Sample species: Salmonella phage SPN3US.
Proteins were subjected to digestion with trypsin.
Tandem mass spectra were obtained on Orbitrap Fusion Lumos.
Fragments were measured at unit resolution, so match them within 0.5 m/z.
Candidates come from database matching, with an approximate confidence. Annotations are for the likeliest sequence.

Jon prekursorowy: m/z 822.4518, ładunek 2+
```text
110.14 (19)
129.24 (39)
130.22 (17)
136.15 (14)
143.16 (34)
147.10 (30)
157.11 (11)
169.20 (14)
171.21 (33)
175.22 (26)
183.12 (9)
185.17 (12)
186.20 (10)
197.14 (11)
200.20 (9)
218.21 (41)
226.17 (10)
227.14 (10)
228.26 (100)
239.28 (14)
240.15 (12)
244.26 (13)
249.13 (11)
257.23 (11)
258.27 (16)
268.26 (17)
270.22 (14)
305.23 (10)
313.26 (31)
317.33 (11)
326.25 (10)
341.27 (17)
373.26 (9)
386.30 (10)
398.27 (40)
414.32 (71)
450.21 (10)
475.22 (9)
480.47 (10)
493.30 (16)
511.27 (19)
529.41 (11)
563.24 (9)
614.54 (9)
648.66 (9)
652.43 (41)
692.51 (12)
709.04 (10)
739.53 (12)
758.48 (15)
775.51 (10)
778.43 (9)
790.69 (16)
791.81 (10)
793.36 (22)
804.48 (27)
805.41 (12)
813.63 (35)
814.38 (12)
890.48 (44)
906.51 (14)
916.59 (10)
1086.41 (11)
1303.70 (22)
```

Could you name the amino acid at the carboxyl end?
Lysine (K).

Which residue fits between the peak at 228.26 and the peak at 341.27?
The residue matching the gap of 113.01 is leucine or isoleucine (L/I), residue mass 113.08.

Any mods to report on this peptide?
Nope.

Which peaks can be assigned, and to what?
147.10: y1 +K; 218.21: y2 +A; 317.33: y3 +V; 414.32: y4 +P; 529.41: y5 +D; 692.51: y6 +Y; 793.36: y7 +T; 906.51: y8 +I; 1303.70: y12; 652.43: y12++; 709.04: y13++ +L; 171.21: b2 +AV; 228.26: b3 +G; 341.27: b4 +L; 129.24: y1-H2O; 143.16: a2; 313.26: a4; 200.20: a3 or y2-H2O; 813.63: parent-H2O++; 136.15: Y immonium

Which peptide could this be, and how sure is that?
AVGLPGDKITYDPVAK
Reliability: secure

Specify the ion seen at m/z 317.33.
m/z: 317.33 | Ion: y3 | Description: the last 3 residues (VAK), charge 1+

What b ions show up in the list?
b2, b3 and b4.

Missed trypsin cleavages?
1 left uncut: after K8.